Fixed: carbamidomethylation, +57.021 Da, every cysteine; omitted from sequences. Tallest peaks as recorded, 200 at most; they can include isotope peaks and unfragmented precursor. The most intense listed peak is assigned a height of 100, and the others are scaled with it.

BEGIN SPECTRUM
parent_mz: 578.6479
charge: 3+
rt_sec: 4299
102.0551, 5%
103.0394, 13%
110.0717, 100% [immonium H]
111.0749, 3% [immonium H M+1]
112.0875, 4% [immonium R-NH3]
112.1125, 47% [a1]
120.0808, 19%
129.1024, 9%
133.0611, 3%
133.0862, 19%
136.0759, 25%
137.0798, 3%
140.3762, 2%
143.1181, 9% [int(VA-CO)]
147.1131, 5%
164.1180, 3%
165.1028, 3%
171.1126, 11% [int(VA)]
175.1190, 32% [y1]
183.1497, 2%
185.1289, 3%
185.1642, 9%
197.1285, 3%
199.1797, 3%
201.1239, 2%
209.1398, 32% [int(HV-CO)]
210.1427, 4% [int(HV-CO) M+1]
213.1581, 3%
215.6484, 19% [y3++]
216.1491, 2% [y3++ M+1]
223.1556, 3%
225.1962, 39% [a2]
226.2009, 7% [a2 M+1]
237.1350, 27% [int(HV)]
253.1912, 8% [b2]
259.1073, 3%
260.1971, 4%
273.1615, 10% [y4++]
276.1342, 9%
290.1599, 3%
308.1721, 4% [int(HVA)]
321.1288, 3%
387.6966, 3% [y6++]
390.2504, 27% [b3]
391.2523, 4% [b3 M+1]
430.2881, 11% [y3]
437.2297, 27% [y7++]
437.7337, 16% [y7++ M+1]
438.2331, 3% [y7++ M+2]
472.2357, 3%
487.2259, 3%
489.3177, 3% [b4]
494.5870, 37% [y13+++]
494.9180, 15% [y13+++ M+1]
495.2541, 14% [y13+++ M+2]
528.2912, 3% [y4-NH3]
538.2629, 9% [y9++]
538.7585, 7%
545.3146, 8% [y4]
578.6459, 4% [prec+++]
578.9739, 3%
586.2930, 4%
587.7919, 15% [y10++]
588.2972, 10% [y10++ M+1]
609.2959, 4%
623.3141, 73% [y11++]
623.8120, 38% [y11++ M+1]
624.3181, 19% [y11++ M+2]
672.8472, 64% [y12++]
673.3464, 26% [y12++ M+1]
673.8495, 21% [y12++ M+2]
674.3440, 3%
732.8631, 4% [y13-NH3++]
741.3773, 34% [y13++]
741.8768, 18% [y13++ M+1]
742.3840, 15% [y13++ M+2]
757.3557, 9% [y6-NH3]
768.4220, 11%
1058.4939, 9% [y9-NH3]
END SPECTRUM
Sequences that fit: {"(+26.02)-LLHVAVSDVNDDVRR": "80%", "anything else": "20%"}
Measured neutral mass: 1732.922 Da

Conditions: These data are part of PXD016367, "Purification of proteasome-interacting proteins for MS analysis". This sample is of Homo sapiens origin. Sample conditions: strain: HCT116; material: cells; genotype: PSMD6-EGFP-3xFLAG knock-in (homozygous); treatment: formaldehyde cross-linking 0.2%; extract: anti-FLAG pull-down, FLAG peptide elution. Digestion enzyme: trypsin. The mass spectrometer used was Q Exactive, with HCD as the fragmentation method.